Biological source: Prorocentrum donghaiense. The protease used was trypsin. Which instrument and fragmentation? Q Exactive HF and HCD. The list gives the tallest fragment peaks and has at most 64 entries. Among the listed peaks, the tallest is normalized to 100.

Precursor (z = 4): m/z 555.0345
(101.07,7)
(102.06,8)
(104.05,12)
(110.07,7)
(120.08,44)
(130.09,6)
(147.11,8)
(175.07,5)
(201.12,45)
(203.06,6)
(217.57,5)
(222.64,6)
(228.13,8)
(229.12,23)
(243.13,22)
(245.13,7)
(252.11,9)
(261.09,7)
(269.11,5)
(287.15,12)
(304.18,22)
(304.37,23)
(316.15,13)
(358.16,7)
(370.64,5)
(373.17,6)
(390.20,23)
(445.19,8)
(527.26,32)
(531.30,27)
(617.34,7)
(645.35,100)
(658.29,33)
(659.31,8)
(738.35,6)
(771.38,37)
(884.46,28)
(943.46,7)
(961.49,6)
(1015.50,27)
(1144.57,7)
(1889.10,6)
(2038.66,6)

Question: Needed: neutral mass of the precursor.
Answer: 2216.109 Da, where the mass equals 4 times (m/z − 1.00728).

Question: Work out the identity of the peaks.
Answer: y1 +K = 147.11, y3 +NE = 390.20, y4 +H = 527.26, y5 +M = 658.29, y6 +L = 771.38, y7 +L = 884.46, y8 +M = 1015.50, b2 +FR = 304.18, b4 +VQ = 531.30, b5 +N = 645.35, y1-NH3 = 130.09, y3-NH3 = 373.17, b2-NH3 = 287.15, b8-NH3 = 943.46, internal-SD-CO = 175.07, internal-LS = 201.12, internal-SD = 203.06, internal-VQ = 228.13, internal-DL = 229.12, internal-LE = 243.13, internal-ML = 245.13, internal-HN = 252.11, internal-EM = 261.09, internal-MH = 269.11, internal-LSD = 316.15, internal-SDLE = 445.19, imm. Q = 101.07, imm. E = 102.06, imm. M = 104.05, imm. H = 110.07, imm. F = 120.08

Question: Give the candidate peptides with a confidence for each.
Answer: FRVQNLSDLEMLLMHNEK, probability 99%

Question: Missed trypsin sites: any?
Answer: 1 found, after R2.

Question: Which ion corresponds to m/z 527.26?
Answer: The ion at m/z 527.26 is y4, corresponding to the last 4 residues (HNEK), charge 1+.

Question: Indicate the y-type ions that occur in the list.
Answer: y1, y3, y4, y5, y6, y7 and y8.